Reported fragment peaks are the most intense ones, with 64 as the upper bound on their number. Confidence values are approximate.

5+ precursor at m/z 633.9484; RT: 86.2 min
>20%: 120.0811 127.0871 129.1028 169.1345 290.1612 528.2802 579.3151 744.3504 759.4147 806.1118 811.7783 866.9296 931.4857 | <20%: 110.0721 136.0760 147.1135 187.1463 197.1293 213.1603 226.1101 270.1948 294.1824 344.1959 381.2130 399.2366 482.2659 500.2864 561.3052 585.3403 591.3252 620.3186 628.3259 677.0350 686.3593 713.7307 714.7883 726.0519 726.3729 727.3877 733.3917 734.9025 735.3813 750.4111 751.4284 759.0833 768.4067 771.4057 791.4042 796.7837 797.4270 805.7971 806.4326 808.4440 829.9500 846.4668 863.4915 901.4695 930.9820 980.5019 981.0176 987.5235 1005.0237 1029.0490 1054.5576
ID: RLEETDEGQLERLYKPVFVLK[+43.0058]PTSFK - high, 90%
PTMs: carbamylation on K21
Molecular formula: C144H229N37O43
Precursor mass error: +5.9 ppm
Intensity explained: 65%
Bonds covered: 16 of 25
Protein match: Titin (TTN, A0ABM5EUM0)
Protein positions: 1389-1414
Species: Pogona vitticeps
Precursor neutral mass: 3164.706 Da
Peaks accounted for:
147.1135 y1
294.1824 y2
381.2130 y3
482.2659 y4
579.3151 y5
290.1612 y5++
750.4111 y6
863.4915 y7
846.4668 y21+++
270.1948 b2
399.2366 b3
528.2802 b4
744.3504 b6
866.9296 b14++
930.9820 b15++
1029.0490 b17++
686.3593 b17+++
735.3813 b18+++
768.4067 b19+++
806.1118 b20+++
129.1028 y1-H2O
561.3052 y5-H2O
733.3917 y6-NH3
127.0871 b2-NH3++
500.2864 a4
169.1345 int. PV-CO
197.1293 int. PV
213.1603 int. VL
344.1959 int. PVF
120.0811 Imm-F
136.0760 Imm-Y
931.4857 b15++ iso1

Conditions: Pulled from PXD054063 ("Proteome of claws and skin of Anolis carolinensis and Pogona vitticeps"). The study covers Anolis carolinensis and Pogona vitticeps. Conditions of this sample: material: back skin. Proteolytic enzyme: trypsin. Mass spectrometer Orbitrap Exploris 480, fragmentation HCD.